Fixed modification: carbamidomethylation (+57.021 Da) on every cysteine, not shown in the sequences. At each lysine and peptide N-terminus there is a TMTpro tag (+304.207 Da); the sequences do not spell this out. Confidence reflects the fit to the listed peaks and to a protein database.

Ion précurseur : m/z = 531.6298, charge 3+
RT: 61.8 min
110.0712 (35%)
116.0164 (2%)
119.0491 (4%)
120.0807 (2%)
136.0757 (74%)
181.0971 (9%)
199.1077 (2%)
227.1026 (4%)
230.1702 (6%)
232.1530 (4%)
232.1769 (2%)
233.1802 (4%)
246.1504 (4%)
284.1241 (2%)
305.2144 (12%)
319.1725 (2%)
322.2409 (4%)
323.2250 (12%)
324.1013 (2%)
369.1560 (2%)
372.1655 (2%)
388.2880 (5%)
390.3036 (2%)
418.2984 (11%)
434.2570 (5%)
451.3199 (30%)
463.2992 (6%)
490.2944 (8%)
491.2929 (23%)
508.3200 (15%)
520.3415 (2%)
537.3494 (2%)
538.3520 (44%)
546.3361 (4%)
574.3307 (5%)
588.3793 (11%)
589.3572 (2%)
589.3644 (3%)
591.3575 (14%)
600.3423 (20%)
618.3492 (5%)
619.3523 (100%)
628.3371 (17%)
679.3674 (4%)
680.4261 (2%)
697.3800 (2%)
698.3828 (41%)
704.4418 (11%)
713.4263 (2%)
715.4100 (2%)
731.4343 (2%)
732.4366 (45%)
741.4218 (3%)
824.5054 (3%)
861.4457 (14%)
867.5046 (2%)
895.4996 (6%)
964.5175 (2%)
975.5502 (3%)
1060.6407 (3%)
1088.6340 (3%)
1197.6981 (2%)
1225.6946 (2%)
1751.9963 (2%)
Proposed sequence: WQIYCSK (99%)
Modifications: only the fixed ones | Molecular formula: C61[13C]14H115N13[15N]4O18S | Calculated monoisotopic mass: 1591.8678 Da | Precursor mass error: -0.1 ppm | Share of listed intensity explained: 63% | Bonds covered: 6 of 6 | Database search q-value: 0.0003 | Precursor neutral mass: 1591.868 Da
What each peak is:
110.0712 (35%) "?"
116.0164 (2%) "?"
119.0491 (4%) "?"
120.0807 (2%) "?"
136.0757 (74%) "immonium Y"
181.0971 (9%) "?"
199.1077 (2%) "?"
227.1026 (4%) "?"
230.1702 (6%) "?"
232.1530 (4%) "?"
232.1769 (2%) "?"
233.1802 (4%) "?"
246.1504 (4%) "?"
284.1241 (2%) "?"
305.2144 (12%) "intact tag"
319.1725 (2%) "?"
322.2409 (4%) "?"
323.2250 (12%) "?"
324.1013 (2%) "internal YC"
369.1560 (2%) "?"
372.1655 (2%) "?"
388.2880 (5%) "?"
390.3036 (2%) "?"
418.2984 (11%) "?"
434.2570 (5%) "?"
451.3199 (30%) "y(1)"
463.2992 (6%) "a(1)"
490.2944 (8%) "?"
491.2929 (23%) "b(1)"
508.3200 (15%) "?"
520.3415 (2%) "y(2)-H2O"
537.3494 (2%) "?"
538.3520 (44%) "y(2)"
546.3361 (4%) "?"
574.3307 (5%) "?"
588.3793 (11%) "?"
589.3572 (2%) "?"
589.3644 (3%) "?"
591.3575 (14%) "a(2)"
600.3423 (20%) "?"
618.3492 (5%) "?"
619.3523 (100%) "b(2)"
628.3371 (17%) "?"
679.3674 (4%) "?"
680.4261 (2%) "?"
697.3800 (2%) "?"
698.3828 (41%) "y(3)"
704.4418 (11%) "a(3)"
713.4263 (2%) "?"
715.4100 (2%) "b(3)-NH3"
731.4343 (2%) "?"
732.4366 (45%) "b(3)"
741.4218 (3%) "?"
824.5054 (3%) "?"
861.4457 (14%) "y(4)"
867.5046 (2%) "a(4)"
895.4996 (6%) "b(4)"
964.5175 (2%) "?"
975.5502 (3%) "?"
1060.6407 (3%) "?"
1088.6340 (3%) "?"
1197.6981 (2%) "?"
1225.6946 (2%) "?"
1751.9963 (2%) "?"

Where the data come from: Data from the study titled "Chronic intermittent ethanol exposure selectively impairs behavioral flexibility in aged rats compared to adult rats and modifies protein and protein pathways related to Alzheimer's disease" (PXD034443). Organism: Rattus norvegicus. Experimental condition: material: hippocampus; time: aged (70 weeks old at start); tmt mix: ethanol gavage and water gavage rats; fraction: 18. Enzyme: trypsin. Spectra were acquired on Q Exactive HF.